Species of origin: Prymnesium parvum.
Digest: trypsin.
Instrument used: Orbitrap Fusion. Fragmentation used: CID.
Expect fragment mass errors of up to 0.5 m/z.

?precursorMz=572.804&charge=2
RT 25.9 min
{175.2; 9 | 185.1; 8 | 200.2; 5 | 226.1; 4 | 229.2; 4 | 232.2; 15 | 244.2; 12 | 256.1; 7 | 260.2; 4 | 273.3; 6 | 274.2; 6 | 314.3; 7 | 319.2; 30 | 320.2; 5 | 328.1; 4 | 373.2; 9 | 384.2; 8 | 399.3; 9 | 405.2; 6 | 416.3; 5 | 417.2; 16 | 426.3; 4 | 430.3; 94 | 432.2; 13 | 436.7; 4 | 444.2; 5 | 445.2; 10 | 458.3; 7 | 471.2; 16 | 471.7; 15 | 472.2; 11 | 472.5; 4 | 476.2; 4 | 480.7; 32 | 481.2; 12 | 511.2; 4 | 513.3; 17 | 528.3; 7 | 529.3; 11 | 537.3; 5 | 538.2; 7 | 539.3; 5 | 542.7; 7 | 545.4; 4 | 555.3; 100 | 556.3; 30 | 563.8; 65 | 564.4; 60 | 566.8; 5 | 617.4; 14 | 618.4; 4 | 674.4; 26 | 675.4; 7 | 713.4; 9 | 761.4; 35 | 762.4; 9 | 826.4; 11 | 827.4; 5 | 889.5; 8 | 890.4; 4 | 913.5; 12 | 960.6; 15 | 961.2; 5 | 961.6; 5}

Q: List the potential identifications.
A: AIAQSGGQLSGR (near certain, 99%)

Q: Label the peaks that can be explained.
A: y1 175.2; y2 232.2; y3 319.2; y4 432.2; y6 617.4; y7 674.4; y8 761.4; y9 889.5; y9++ 445.2; y10 960.6; y10++ 480.7; y11++ 537.3; b2 185.1; b3 256.1; b4 384.2; b5 471.2; b6 528.3; b8 713.4; b9 826.4; b10 913.5; prec-H2O++ 563.8; y6 isotope 618.4; y7 isotope 675.4; y8 isotope 762.4; b9 isotope 827.4; y9 isotope 890.4

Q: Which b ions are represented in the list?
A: b2, b3, b4, b5, b6, b8, b9 and b10.

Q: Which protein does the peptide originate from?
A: RRM domain-containing protein (AB1Y20_007904, A0AB34IV74), residues 97 to 108.

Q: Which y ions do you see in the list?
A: y1, y2, y3, y4, y6, y7, y8, y9, y10 and y11.